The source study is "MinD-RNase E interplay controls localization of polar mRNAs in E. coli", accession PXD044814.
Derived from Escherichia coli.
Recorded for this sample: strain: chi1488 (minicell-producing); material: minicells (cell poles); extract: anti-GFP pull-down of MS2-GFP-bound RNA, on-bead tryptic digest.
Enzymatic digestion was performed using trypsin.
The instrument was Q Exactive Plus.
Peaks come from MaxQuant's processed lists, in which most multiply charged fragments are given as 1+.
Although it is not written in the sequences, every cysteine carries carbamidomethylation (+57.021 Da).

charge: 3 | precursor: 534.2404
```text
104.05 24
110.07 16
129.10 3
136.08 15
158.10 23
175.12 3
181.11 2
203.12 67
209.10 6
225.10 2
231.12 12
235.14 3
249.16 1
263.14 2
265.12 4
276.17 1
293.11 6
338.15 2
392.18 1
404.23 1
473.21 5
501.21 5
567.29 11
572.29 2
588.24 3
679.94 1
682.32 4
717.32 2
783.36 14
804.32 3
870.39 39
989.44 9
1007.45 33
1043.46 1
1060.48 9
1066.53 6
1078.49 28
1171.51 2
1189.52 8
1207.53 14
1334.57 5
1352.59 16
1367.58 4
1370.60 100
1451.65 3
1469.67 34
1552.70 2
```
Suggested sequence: MVYEAHSTDYQTR - 99%
PTMs: none | Mass error: +0.4 ppm | Matched intensity: 89% | Bond coverage: 12 of 12 | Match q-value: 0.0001 | Species: Escherichia coli | Observed mass: 1599.699 Da | Order not shown by the fragments: none
Interpreted peaks:
175.12  y1
276.17  y2
404.23  y3
567.29  y4
682.32  y5
783.36  y6
392.18  y6 2+
870.39  y7
1007.45  y8
1078.49  y9
1207.53  y10
1370.60  y11
1469.67  y12
231.12  b2
989.44  y8-H2O
1060.48  y9-H2O
1189.52  y10-H2O
1352.59  y11-H2O
1451.65  y12-H2O
203.12  a2
181.11  int(AH-CO)
209.10  int(AH)
225.10  int(HS)
235.14  int(VY-CO)
263.14  int(VY)
265.12  int(YE-CO)
293.11  int(YE)
338.15  int(EAH)
501.21  int(YEAH)
104.05  M immonium
110.07  H immonium
136.08  Y immonium